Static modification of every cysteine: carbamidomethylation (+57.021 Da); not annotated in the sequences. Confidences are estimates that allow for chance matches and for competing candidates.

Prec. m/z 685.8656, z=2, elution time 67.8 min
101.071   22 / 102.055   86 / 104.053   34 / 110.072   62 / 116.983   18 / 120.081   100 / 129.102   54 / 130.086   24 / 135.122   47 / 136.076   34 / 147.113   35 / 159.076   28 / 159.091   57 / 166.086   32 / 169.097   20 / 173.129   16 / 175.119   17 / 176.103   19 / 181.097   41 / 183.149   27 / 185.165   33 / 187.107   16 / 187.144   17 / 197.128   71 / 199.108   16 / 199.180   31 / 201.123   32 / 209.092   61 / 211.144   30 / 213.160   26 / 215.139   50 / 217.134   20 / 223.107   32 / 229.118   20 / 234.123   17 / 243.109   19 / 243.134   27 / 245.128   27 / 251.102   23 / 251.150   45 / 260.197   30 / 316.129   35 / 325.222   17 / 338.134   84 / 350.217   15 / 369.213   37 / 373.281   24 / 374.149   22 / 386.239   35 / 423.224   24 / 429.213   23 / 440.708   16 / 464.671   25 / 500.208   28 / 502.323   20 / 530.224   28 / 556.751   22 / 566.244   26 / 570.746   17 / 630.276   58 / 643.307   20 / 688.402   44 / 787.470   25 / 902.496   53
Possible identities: {"EPEIDVWELLK": "high"}
PTMs: none
Elemental formula: C64H99N13O20
Theoretical neutral mass: 1369.7129 Da
Explained intensity: 33%
Backbone bonds with an ion: 7 of 10
Protein: Myosin-binding protein C, slow-type (Mybpc1, A0A571BEN1)
Location: 192-202
Protein's organism: Mus musculus
Specificity: one end was not made by the enzyme
Residues whose order the peaks leave open: E1-I4
Peak labels:
a1	102.055
b3-18	338.134
b2-18	209.092
imm. W	159.091
y1-18	129.102
y7	902.496
y5	688.402
y1	147.113
y2	260.197
DVWE internal	530.224
b5-18	566.244
y6	787.470
y3	373.281
y1-17	130.086
WEL internal	429.213
y4	502.323
a2	199.108

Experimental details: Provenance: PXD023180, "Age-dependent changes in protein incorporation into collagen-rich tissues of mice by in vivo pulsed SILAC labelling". In terms of species, the sample is from Mus musculus. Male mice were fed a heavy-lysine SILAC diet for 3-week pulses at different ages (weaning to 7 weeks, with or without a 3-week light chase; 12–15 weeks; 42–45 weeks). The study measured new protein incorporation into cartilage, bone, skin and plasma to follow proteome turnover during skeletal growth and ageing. Recorded for this sample: treatment: pulsed SILAC heavy lysine diet. Proteolysis was carried out with trypsin. Fragmentation | HCD.